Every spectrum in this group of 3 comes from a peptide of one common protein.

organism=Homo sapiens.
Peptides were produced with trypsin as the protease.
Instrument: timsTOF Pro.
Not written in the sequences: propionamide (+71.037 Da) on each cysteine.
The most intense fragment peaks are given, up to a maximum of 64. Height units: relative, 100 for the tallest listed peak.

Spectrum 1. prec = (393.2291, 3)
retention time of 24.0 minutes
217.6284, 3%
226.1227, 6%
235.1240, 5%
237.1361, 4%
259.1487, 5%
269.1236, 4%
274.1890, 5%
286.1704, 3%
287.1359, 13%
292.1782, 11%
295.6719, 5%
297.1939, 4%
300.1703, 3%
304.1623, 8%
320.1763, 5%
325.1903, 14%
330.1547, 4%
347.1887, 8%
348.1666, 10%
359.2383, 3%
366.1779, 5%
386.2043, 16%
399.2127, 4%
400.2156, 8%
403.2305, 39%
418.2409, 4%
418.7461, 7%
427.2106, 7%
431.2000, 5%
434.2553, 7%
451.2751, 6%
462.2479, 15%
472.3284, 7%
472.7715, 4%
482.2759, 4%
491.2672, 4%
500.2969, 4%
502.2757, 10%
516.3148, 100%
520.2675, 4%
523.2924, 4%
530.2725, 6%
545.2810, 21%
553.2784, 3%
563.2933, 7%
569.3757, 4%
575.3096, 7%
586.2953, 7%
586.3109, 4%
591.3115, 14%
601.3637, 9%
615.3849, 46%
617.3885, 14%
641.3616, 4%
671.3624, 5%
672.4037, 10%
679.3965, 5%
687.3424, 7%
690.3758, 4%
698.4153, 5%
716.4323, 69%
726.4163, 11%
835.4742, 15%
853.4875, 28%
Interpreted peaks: y2 304.1623 | y3 403.2305 | y4 516.3148 | y5 615.3849 | y6 716.4323 | y7 853.4875 | b2 226.1227 | b3 325.1903 | b4 462.2479 | b5 563.2933 | y2-NH3 287.1359 | y3-NH3 386.2043 | y6-H2O 698.4153 | y7-H2O 835.4742 | y7-H2O^2 418.2409 | b5-H2O 545.2810 | a3 297.1939 | a4 434.2553 | internal-VH 237.1361
Leading candidate: PQVHTVLVER
Conf.: 0.99

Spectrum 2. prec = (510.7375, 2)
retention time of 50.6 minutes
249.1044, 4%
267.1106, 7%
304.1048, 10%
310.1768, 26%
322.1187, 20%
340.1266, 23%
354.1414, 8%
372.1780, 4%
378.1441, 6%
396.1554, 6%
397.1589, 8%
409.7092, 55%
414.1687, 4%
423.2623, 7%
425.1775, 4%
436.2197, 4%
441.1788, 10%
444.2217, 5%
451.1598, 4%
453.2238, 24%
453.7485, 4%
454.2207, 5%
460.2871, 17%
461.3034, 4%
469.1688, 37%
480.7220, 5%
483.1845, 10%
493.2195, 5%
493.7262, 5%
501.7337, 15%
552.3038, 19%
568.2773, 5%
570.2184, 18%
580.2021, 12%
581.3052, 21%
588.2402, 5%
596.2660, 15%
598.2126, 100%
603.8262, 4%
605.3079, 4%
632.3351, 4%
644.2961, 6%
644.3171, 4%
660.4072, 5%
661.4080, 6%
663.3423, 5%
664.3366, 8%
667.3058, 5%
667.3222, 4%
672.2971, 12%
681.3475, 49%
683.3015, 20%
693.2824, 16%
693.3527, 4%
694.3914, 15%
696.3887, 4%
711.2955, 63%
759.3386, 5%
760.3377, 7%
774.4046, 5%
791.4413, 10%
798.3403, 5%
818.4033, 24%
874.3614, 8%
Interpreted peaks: y2 310.1768 | y3 423.2623 | y4 552.3038 | y5 681.3475 | y6 818.4033 | y6^2 409.7092 | y7^2 453.2238 | b3 340.1266 | b4 469.1688 | b5 598.2126 | b6 711.2955 | b7 874.3614 | y5-H2O 663.3423 | y7-H2O^2 444.2217 | b3-H2O 322.1187 | b4-H2O 451.1598 | b5-H2O 580.2021 | b6-H2O 693.2824 | a5 570.2184 | a6 683.3015 | precursor-H2O^2 501.7337 | internal-HE 267.1106 | internal-SHE 354.1414 | internal-EEL 372.1780 | internal-HEE-H2O 378.1441 | internal-HEE 396.1554 | internal-SHEE 483.1845
Leading candidate: DSHEELYK
Conf.: 0.99

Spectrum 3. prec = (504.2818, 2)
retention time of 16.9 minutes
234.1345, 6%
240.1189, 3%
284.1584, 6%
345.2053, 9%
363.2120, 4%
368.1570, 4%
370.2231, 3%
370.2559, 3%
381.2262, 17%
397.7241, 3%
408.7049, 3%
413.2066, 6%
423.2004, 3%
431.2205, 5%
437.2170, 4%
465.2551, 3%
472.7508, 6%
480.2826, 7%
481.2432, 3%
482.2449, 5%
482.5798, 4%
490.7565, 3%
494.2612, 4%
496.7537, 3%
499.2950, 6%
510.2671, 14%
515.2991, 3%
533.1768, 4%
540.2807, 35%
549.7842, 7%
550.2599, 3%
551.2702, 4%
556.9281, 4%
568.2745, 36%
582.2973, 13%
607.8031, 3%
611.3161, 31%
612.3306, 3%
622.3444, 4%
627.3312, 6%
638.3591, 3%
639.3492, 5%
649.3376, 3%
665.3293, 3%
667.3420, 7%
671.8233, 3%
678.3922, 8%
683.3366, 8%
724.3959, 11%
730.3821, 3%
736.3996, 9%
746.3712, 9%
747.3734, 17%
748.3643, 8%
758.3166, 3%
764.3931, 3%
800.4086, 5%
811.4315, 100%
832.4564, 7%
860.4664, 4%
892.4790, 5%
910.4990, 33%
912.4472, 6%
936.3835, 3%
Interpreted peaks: y3 381.2262 | y4 510.2671 | y5 611.3161 | y6 724.3959 | y7 811.4315 | y8 910.4990 | b3 284.1584 | b6 627.3312 | b7 764.3931 | b8^2 431.2205 | y3-H2O 363.2120 | y8-H2O 892.4790 | b5-H2O 480.2826 | b7-H2O 746.3712 | a7 736.3996 | internal-TEH 368.1570 | internal-ITEH 481.2432
Leading candidate: PVSITEHPK
Conf.: 0.99

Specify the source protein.
Cytoplasmic dynein 1 heavy chain 1 (DYNC1H1, Q14204).